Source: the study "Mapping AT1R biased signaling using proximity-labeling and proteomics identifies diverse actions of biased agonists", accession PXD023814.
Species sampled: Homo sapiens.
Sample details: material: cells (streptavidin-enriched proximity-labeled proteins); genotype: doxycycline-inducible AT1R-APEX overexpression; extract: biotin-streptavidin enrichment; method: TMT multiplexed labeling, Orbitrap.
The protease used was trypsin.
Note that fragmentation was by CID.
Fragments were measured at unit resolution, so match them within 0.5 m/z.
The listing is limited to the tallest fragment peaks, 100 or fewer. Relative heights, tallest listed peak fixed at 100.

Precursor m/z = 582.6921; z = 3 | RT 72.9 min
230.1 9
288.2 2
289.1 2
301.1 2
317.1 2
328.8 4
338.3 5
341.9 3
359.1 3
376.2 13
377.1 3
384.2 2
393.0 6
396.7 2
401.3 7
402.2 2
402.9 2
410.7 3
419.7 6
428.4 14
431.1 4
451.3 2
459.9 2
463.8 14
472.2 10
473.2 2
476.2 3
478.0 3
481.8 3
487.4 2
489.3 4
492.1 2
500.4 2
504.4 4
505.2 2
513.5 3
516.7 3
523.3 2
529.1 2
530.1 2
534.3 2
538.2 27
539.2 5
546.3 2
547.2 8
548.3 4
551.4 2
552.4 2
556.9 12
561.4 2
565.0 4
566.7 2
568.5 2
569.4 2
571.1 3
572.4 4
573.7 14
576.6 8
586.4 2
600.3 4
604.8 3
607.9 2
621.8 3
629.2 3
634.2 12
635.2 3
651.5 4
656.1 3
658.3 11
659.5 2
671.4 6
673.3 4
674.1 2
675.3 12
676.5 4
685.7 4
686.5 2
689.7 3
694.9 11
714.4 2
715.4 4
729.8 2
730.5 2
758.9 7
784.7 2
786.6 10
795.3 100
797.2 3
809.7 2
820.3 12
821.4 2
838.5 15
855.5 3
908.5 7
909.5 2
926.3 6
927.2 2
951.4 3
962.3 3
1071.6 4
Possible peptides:
1. (tmt)-ELLPLIYHHLLR - 0.99
Elemental formula: C81[13C]4H137N20[15N]O18
Monoisotopic mass: 1745.0555 Da
Protein's organism: Homo sapiens
Stretches of unproven order: L3-L5
Peak identities:
b5	795.3
y4	538.2
y6	838.5
y5	675.3
y5-NH3	658.3
y11^2	694.9
b11^2	786.6
b2	472.2
b6	908.5
y3	401.3
y4 iso1	539.2
b7	1071.6
y7	951.4
b1	359.1
b2 iso1	473.2
y5-NH3 iso1	659.5
y2	288.2
y3 iso1	402.2
b6 iso1	909.5